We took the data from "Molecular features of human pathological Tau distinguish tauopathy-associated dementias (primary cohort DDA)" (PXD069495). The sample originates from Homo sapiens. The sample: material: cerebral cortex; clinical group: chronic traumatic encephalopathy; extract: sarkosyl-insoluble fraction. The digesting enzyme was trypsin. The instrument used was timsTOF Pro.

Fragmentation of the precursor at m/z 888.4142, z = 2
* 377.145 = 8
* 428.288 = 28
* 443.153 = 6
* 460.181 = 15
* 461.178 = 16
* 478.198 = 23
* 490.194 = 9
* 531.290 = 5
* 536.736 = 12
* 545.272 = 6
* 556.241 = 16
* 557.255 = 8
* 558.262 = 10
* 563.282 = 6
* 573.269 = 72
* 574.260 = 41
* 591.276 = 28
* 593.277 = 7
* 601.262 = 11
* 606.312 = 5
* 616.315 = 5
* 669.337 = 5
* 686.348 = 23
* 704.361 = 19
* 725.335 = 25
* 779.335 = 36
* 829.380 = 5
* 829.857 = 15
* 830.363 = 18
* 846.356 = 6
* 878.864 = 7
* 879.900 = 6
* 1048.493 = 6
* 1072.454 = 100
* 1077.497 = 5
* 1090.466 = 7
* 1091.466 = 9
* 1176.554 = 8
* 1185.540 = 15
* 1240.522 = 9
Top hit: unidentified
Observed mass: 1774.814 Da